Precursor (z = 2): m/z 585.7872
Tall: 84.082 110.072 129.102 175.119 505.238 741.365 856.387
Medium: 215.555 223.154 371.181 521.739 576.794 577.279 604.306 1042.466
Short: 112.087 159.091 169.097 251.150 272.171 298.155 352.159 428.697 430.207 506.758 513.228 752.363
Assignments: 175.119: y1 +R; 505.238: y4 +SQD; 604.306: y5 +V; 741.365: y6 +H; 371.181: y6++; 856.387: y7 +D; 428.697: y7++; 1042.466: y8 +W; 521.739: y8++; 430.207: b3 +KWD; 513.228: y8-NH3++; 298.155: b2-NH3; 577.279: prec-NH3++; 352.159: internal DHV; 84.082: immonium K-NH3; 110.072: immonium H; 112.087: immonium R-NH3; 159.091: immonium W
Leading candidate: KWDHVSQDR (0.99)
Mods: none; Chemical formula: C50H75N17O16; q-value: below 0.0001; Protein match: P-loop ATPase (FRAAL0809, Q0RSI4); Protein's organism: Frankia alni; Stretches of unproven order: S6-D8

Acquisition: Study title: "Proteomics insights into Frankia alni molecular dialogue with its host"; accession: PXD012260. This one is from Frankia alni ACN14a. The proteins were cleaved with trypsin. MS used: Q Exactive.